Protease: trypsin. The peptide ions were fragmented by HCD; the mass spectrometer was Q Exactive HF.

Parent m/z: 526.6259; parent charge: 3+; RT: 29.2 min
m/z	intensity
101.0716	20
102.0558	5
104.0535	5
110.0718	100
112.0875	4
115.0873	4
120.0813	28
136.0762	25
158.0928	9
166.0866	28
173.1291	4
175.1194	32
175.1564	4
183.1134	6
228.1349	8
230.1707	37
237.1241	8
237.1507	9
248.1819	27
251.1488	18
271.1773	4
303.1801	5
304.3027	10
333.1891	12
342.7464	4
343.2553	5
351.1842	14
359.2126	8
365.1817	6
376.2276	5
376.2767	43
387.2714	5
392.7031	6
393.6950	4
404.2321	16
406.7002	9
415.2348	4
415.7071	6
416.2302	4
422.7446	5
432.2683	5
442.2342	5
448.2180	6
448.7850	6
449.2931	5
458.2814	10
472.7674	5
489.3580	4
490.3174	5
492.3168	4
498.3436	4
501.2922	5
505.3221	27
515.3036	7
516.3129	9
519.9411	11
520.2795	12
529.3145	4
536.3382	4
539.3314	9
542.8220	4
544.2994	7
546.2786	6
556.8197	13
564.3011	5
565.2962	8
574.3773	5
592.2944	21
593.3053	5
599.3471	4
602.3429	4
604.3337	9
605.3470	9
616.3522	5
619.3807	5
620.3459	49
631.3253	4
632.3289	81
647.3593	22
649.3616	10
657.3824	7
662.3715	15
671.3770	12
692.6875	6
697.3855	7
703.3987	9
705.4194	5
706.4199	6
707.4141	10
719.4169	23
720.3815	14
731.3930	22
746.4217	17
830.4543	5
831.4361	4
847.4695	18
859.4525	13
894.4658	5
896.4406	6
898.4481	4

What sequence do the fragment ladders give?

For the precursor at m/z 526.6259 in charge state 3+, the neutral mass is 1576.856 Da.

The y series goes from the C-terminus, and its starting value is water plus a proton (19.018):
y1 376.2767: +357.2589 = K(+229.16)
y2 505.3221: +129.0454 = E
y3 620.3459: +115.0238 = D
y4 719.4169: +99.0710 = V
y5 847.4695: +128.0526 = Q
How far from the last y ion to MH+? 730.39 = an unresolved gap

b series, N-terminal end first, starting from the mass of a proton (1.007):
b2 404.2321: +403.2248 = possibly S + S, after taking off the terminal +229.16
b3 501.2922: +97.0601 = P
b4 632.3289: +131.0367 = M
b5 731.3930: +99.0641 = V
b6 859.4525: +128.0595 = Q

What the steps support is <403.2248>PMVQVDEK[TMT6plex]; they leave the rest open.

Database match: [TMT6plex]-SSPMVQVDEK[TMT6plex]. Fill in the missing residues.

403.2248: [TMT6plex]-SS, 403.227 by calculation
Its calculated mass is 1576.854 Da, and the precursor gives 1576.856.

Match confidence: 0.99
Peak identities: 632.3289 = b4+, 620.3459 = y3+, 376.2767 = y1+, 230.1707 = cleaved tag, 505.3221 = y2+, 719.4169 = y4+, 731.3930 = b5+, 101.0716 = immonium Q, 847.4695 = y5+, 404.2321 = b2+, 859.4525 = b6+, 703.3987 = a5+, 604.3337 = a4+, 501.2922 = b3+, 104.0535 = immonium M, 102.0558 = immonium E, 830.4543 = y5-NH3+, 415.2348 = y5-H2O++, 602.3429 = y3-H2O+, 631.3253 = y9++
Further peaks fit a co-eluting peptide: [TMT6plex]-TTC[Carbamidomethyl]HTVMEVLR (3+), giving 175.1194 = y1+, 387.2714 = y3+, 432.2683 = b2+, 516.3129 = y4+, 592.2944 = b3+, 647.3593 = y5+, 746.4217 = y6+